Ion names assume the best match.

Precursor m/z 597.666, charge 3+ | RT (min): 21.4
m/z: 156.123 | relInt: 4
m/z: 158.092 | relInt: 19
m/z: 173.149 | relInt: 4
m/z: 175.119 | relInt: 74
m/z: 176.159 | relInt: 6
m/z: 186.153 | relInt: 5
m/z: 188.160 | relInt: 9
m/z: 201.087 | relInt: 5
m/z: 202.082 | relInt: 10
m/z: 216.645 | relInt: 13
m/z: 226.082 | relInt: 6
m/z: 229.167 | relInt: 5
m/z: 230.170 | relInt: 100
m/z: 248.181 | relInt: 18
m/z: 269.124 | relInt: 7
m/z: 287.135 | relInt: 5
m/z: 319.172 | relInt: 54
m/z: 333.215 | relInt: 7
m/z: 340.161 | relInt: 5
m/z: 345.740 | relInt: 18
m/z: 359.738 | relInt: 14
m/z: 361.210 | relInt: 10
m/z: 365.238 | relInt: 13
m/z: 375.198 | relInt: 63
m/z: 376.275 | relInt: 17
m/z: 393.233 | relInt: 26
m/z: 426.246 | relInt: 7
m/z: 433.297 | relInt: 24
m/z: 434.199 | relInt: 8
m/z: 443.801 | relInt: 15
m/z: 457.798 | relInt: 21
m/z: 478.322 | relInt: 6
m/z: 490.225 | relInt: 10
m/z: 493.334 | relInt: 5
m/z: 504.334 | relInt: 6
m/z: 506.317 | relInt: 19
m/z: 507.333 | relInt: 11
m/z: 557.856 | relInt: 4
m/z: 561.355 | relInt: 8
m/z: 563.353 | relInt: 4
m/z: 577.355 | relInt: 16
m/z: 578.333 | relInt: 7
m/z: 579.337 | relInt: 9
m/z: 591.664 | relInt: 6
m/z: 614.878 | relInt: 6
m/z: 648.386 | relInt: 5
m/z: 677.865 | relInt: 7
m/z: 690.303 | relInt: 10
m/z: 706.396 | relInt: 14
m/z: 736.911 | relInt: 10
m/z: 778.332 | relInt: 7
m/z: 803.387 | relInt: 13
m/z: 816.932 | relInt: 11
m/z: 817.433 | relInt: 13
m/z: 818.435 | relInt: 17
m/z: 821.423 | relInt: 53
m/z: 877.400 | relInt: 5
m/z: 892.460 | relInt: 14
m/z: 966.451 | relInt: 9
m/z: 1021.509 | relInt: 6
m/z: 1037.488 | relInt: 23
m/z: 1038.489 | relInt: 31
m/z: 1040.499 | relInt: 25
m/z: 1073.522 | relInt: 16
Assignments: 175.119 y1+ +R | 319.172 y3+ +GS | 434.199 y4+ +D | 778.332 y7+ +TNE | 877.400 y8+ +V | 1073.522 y10+ +PV | 361.210 b1+ +(tmt)-M | 359.738 b2++ +K(tmt) | 457.798 b4++ +PV | 507.333 b5++ +V | 557.856 b6++ +T | 614.878 b7++ +N | 736.911 b9++ +ED | 158.092 y1-NH3+ | 333.215 a1+ | 591.664 p-H2O+++ | 230.170 whole tag
Peptide matches:
1. (tmt)-MK(tmt)PVVTNEDGSR (99%)
Calculated monoisotopic mass: 1789.9762 Da
Explained intensity: 37%
Bonds covered: 9 of 11
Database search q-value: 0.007
Protein match: Hsp20 (hsp20, A0A165BF35)
Cleavage: one end was not made by the enzyme
Order taken from the database: P3-V4, G10-S11

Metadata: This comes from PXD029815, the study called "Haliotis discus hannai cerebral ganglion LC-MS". The sample under study is from Haliotis discus hannai. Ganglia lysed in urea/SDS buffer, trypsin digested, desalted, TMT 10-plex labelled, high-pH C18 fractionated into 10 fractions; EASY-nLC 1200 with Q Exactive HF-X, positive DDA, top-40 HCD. Experimental condition: run type: fraction series; material: cerebral ganglion; time of day: 00:00 (group D) and 12:00 (group L) mixed in TMT set. Digestion was done with trypsin. Fragmented by HCD.